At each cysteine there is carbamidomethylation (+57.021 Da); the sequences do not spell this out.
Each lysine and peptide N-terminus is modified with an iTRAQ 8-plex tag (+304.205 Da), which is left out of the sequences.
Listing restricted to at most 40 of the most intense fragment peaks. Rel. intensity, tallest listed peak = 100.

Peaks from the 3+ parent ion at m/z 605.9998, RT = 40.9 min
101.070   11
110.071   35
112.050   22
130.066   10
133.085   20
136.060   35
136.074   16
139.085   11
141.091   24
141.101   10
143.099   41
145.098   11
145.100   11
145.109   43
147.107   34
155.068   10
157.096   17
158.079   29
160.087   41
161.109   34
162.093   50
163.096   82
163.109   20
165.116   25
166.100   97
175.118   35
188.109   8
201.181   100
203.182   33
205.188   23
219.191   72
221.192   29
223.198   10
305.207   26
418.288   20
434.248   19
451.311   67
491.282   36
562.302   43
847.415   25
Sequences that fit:
- EGAPMGFGSGAVK (prob. 90%)
Modifications: only the fixed ones
Matched intensity: 11%
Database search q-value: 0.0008
Neutral mass: 1814.978 Da
Labelled peaks:
mz,ion
434.248,b1
451.311,y1
491.282,b2
847.415,b6

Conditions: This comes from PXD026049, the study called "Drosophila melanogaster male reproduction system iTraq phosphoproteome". In terms of species, the sample is from Drosophila melanogaster. Recorded for this sample: material: male reproductive system (testis, accessory gland, ejaculatory duct, ejaculatory bulb); extract: TiO2 phosphopeptide enrichment; mixed conditions: Wolbachia wMel-infected and uninfected males, 3 replicates each. Proteins were proteolysed with trypsin. Which instrument and fragmentation? Q Exactive HF and HCD.